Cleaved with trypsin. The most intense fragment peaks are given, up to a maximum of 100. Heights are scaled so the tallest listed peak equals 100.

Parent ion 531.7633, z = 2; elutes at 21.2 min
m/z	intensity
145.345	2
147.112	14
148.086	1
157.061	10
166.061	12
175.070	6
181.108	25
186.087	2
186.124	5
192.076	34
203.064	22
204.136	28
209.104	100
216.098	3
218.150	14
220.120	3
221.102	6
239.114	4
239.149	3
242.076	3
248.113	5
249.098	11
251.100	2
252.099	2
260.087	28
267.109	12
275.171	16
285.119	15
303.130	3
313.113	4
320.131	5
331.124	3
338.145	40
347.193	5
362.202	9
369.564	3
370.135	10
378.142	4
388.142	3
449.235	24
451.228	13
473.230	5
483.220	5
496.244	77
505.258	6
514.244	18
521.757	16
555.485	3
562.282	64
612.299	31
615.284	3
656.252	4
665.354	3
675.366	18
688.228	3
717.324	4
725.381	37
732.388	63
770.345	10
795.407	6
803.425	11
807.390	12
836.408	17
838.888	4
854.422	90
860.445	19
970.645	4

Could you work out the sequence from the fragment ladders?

With m/z 531.7633 and charge 2+, the precursor has a neutral mass of 1061.512 Da.

For the y series, read from the C-terminus and start from water plus a proton (19.018):
y1 147.112: +128.094 = K
y2 204.136: +57.024 = G
y3 275.171: +71.035 = A
y4 362.202: +87.031 = S
y5 449.235: +87.033 = S
y6 612.299: +163.064 = Y
y7 725.381: +113.082 = L/I
y8 854.422: +129.041 = E
Difference between MH+ and the last y ion: 208.10 = a mass that would fit A + H

Stepping through the b ions from the N-terminus, beginning from a proton (1.007):
b2 209.104: +208.097 = a mass that would fit A + H
b3 338.145: +129.041 = E
b4 451.228: +113.083 = L/I

Reading, N- to C-terminus: {208.097}ELYSSAGK (unresolved stretches are given as masses). Any L could be I.

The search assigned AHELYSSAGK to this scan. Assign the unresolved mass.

- AH: calculated 208.096, observed 208.097
Peptide mass: 1061.514 Da (calculated).

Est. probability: 99%
Ion assignments: {"209.104": "b2+", "854.422": "y8+", "496.244": "y9++", "338.145": "b3+", "725.381": "y7+", "612.299": "y6+", "204.136": "y2+", "181.108": "a2+", "449.235": "y5+", "836.408": "y8-H2O+", "275.171": "y3+", "147.112": "y1+", "451.228": "b4+", "267.109": "HE internal", "249.098": "HE-H2O internal", "770.345": "b7-H2O+", "157.061": "SS-H2O internal", "362.202": "y4+", "175.070": "SS internal", "320.131": "b3-H2O+", "186.124": "y2-H2O+", "239.114": "HE-CO internal", "303.130": "SSAG internal", "216.098": "SAG internal", "251.100": "YS internal"}